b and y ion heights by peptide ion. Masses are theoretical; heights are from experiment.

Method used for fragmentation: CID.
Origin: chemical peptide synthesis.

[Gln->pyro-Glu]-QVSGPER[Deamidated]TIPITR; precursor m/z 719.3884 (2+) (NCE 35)
(486.3035, 100) (y4+)
(614.3383, 14) (y11++)
(952.4734, 14) (b9+)
(700.4352, 11) (y6+)
(581.2566, 8) (b6+)
(599.3875, 8) (y5+)
(839.3893, 8) (b8+)
(570.8222, 7) (y10++)
(542.3115, 3) (y9++)
(738.3417, 3) (b7+)
(857.5203, 3) (y7+)
(276.1666, 2) (y2+)
(1162.6102, 2) (b11+)

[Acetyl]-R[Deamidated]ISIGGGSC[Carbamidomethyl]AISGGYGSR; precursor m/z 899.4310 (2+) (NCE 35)
(683.3107, 100) (y7+)
(799.8832, 55) (y17++)
(867.4319, 55) (y9+)
(596.2787, 54) (y6+)
(1285.5590, 54) (y14+)
(1115.5514, 53) (b11+)
(684.3675, 36) (b7+)
(1228.5375, 34) (y13+)
(796.3948, 32) (y8+)
(743.3412, 29) (y16++)
(1479.6897, 24) (b15+)
(539.2573, 22) (y5+)
(627.3461, 21) (b6+)
(319.1725, 19) (y3+)
(1027.4625, 19) (y10+)
(1002.4673, 18) (b10+)
(1202.5834, 18) (b12+)
(1114.4946, 15) (y11+)
(1398.6431, 15) (y15+)
(570.3246, 13) (b5+)
(768.8592, 13) (b16++)
(1171.5160, 13) (y12+)
(482.2358, 11) (y4+)
(771.3995, 11) (b8+)
(1598.7592, 11) (y17+)
(1485.6750, 10) (y16+)
(1623.7432, 10) (b17+)
(643.2831, 9) (y14++)
(313.1870, 8) (b2+)
(400.2191, 7) (b3+)
(1536.7111, 7) (b16+)
(513.3031, 6) (b4+)
(658.8168, 5) (b14++)
(931.4302, 5) (b9+)
(740.3484, 4) (b15++)
(1316.6263, 4) (b14+)
(501.7373, 3) (b10++)
(601.7953, 3) (b12++)
(699.8251, 3) (y15++)
(262.1510, 2) (y2+)
(434.2196, 2) (y9++)
(558.2793, 2) (b11++)
(586.2617, 2) (y12++)
(812.3752, 2) (b17++)
(557.7509, 1) (y11++)

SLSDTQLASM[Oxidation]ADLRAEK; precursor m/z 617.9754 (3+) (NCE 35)
(826.4014, 100) (y15++)
(201.1234, 3) (b2+)
(725.3719, 3) (y13++)
(782.8854, 2) (y14++)
(554.2768, 1) (y10++)

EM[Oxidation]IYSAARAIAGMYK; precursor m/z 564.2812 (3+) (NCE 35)
(651.3372, 100) (y12++)
(707.8792, 52) (y13++)
(569.2752, 24) (y5+)
(526.2895, 21) (y10++)
(498.2381, 15) (y4+)
(490.7709, 9) (y9++)
(455.2524, 6) (y8++)
(553.2327, 6) (b4+)
(682.3593, 5) (y6+)
(753.3964, 4) (y7+)
(310.1761, 3) (y2+)
(441.2166, 3) (y3+)
(781.3969, 3) (y14++)
(277.0853, 2) (b2+)
(341.6833, 2) (y6++)
(390.1693, 2) (b3+)
(505.2422, 2) (b9++)
(772.8654, 2) (b14++)
(909.4975, 2) (y8+)
(285.1412, 1) (y5++)
(691.3338, 1) (b13++)

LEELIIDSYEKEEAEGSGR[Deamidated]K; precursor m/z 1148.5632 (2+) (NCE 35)
(1791.8535, 100) (b15+)
(1591.7738, 97) (b13+)
(1470.6707, 78) (y13+)
(598.3447, 57) (b5+)
(963.4378, 53) (y9+)
(826.4557, 52) (b7+)
(1585.6976, 49) (y14+)
(1462.7312, 45) (b12+)
(485.2606, 41) (b4+)
(1205.5936, 37) (b10+)
(1091.5327, 34) (y10+)
(1662.8109, 33) (b14+)
(1698.7817, 27) (y15+)
(1076.5510, 23) (b9+)
(1027.4999, 22) (y18++)
(1220.5753, 22) (y11+)
(1935.9070, 21) (b17+)
(711.4287, 19) (b6+)
(834.3952, 19) (y8+)
(996.9678, 19) (b18++)
(913.4877, 15) (b8+)
(372.1765, 14) (b3+)
(1848.8749, 14) (b16+)
(505.2729, 13) (y5+)
(1092.0211, 13) (y19++)
(968.4571, 12) (b17++)
(1075.5104, 12) (b19++)
(1333.6886, 12) (b11+)
(849.8945, 10) (y15++)
(1383.6387, 10) (y12+)
(924.9411, 7) (b16++)
(906.4365, 6) (y16++)
(705.3526, 5) (y7+)
(448.2514, 4) (y4+)
(735.8390, 4) (y13++)
(1811.8657, 4) (y16+)
(1992.9285, 4) (b18+)
(634.3155, 3) (y6+)
(667.3479, 2) (b11++)
(361.2194, 1) (y3+)
(546.2700, 1) (y10++)
(610.7913, 1) (y11++)
(793.3525, 1) (y14++)

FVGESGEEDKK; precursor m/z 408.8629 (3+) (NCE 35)
(489.7224, 100) (y9++)
(247.1441, 11) (b2+)
(539.2566, 6) (y10++)
(396.6903, 3) (y7++)
(539.7380, 3) (b10++)
(275.2078, 2) (y2+)

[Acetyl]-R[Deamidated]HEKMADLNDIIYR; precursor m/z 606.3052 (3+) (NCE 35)
(809.4063, 100) (y13++)
(451.2664, 36) (y3+)
(564.3504, 36) (y4+)
(793.4203, 26) (y6+)
(594.2994, 23) (b4+)
(679.3774, 23) (y5+)
(627.2826, 19) (b10++)
(512.7477, 18) (b8++)
(683.8246, 14) (b11++)
(569.7691, 11) (b9++)
(338.1823, 10) (y2+)
(456.2056, 10) (b7++)
(740.8768, 10) (y12++)
(906.5043, 8) (y7+)
(1024.4880, 6) (b8+)
(676.3556, 5) (y11++)
(796.3770, 5) (b6+)
(200.1030, 4) (b1+)
(453.7558, 4) (y7++)
(911.4040, 4) (b7+)
(175.1190, 3) (y1+)
(466.2045, 3) (b3+)
(511.2693, 3) (y8++)
(821.8983, 3) (b13++)
(1021.5313, 3) (y8+)
(397.2138, 2) (y6++)
(398.6922, 2) (b6++)
(546.7878, 2) (y9++)
(725.3399, 2) (b5+)
(337.1619, 1) (b2+)

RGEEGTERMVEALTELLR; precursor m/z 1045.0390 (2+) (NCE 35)
(966.9884, 100) (y17++)
(873.9564, 24) (y15++)
(809.4351, 19) (y14++)
(938.4777, 7) (y16++)
(401.2871, 4) (y3+)
(957.9831, 3) (b17++)
(530.3297, 1) (y4+)
(665.8792, 1) (y11++)
(744.4614, 1) (y6+)
(1330.7511, 1) (y11+)
(1688.7908, 1) (b15+)
(1914.9590, 1) (b17+)

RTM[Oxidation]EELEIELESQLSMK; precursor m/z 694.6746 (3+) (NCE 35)
(859.4193, 100) (b14++)
(902.9353, 55) (b15++)
(630.8107, 49) (b10++)
(365.1853, 39) (y3+)
(574.2686, 39) (b9++)
(968.4556, 29) (b16++)
(663.2767, 25) (b5+)
(802.8773, 25) (b13++)
(822.4026, 25) (y7+)
(478.2694, 21) (y4+)
(935.4866, 15) (y8+)
(278.1533, 14) (y2+)
(905.4033, 14) (b7+)
(606.3279, 11) (y5+)
(1147.5299, 11) (b9+)
(738.8480, 10) (b12++)
(509.7473, 9) (b8++)
(1018.4874, 9) (b8+)
(1064.5293, 6) (y9+)
(388.6840, 5) (b6++)
(589.3103, 5) (y10++)
(453.2053, 4) (b7++)
(468.2469, 4) (y8++)
(776.3607, 4) (b6+)
(532.7682, 3) (y9++)
(912.9339, 3) (y15++)
(347.1836, 2) (y6++)
(411.7049, 2) (y7++)
(653.8316, 2) (y11++)
(839.4162, 2) (y14++)
(1260.6140, 2) (b10+)
(534.2341, 1) (b4+)
(710.3736, 1) (y12++)
(1177.6133, 1) (y10+)

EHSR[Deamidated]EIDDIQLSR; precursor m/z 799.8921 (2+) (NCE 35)
(1088.5582, 100) (y9+)
(846.4316, 67) (y7+)
(959.5156, 55) (y8+)
(616.3777, 51) (y5+)
(731.4046, 51) (y6+)
(503.2936, 50) (y4+)
(1332.6754, 44) (y11+)
(735.3708, 35) (y12++)
(375.2350, 25) (y3+)
(267.1088, 20) (b2+)
(262.1510, 17) (y2+)
(1245.6433, 15) (y10+)
(983.4065, 13) (b8+)
(1096.4906, 13) (b9+)
(753.3526, 12) (b6+)
(868.3795, 10) (b7+)
(623.3253, 9) (y10++)
(640.2686, 9) (b5+)
(1337.6332, 8) (b11+)
(354.1408, 7) (b3+)
(1224.5491, 7) (b10+)
(1424.6652, 6) (b12+)
(666.8413, 5) (y11++)
(511.2259, 3) (b4+)
(669.3203, 2) (b11++)
(492.2069, 1) (b8++)
(712.8362, 1) (b12++)